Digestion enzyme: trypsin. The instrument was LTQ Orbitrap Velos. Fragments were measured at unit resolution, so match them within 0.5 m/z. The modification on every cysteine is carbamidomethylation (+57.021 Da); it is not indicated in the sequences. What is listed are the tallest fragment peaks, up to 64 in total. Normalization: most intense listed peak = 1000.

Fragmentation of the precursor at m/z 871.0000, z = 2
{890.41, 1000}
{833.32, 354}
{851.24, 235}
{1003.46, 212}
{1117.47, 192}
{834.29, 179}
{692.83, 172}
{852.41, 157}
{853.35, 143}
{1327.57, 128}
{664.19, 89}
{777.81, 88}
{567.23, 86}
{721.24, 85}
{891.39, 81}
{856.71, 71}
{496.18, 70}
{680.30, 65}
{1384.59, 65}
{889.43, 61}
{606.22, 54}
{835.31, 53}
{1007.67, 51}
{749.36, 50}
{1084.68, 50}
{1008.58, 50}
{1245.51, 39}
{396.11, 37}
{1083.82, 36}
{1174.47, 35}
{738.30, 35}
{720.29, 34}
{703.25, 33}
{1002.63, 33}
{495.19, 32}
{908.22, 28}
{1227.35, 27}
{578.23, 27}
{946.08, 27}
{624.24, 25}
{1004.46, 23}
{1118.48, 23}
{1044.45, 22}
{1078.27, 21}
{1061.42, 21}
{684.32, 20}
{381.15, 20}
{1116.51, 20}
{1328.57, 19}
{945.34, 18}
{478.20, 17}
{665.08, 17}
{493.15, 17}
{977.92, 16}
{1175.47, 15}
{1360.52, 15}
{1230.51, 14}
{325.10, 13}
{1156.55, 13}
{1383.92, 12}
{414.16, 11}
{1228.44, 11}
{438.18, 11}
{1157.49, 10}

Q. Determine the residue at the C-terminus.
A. Arginine (R).

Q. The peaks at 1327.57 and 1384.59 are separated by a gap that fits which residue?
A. Observed difference: 57.02. Matching residue: glycine (G). Residue mass: 57.02.

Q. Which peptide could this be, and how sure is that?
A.
* EGGLGPLNIPLLADVTR(+6) | secure, 99%

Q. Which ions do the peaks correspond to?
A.
381.15  y3
496.18  y4
567.23  y5
680.30  y6
890.41  y8
1003.46  y9
1117.47  y10
1327.57  y12
664.19  y12²⁺
1384.59  y13
692.83  y13²⁺
749.36  y14²⁺
777.81  y15²⁺
624.24  b7
738.30  b8
851.24  b9
1061.42  b11
1174.47  b12
1245.51  b13
396.11  b5-H2O
606.22  b7-H2O
720.29  b8-H2O
721.24  b8-NH3
833.32  b9-H2O
1044.45  b11-NH3
852.41  b9 iso1
891.39  y8 iso1
1004.46  y9 iso1
1118.48  y10 iso1
1175.47  b12 iso1
1328.57  y12 iso1

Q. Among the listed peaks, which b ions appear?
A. b7, b8, b9, b11, b12 and b13.

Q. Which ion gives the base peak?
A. The ion at m/z 890.41 is y8, corresponding to the last 8 residues (PLLADVTR), charge 1+.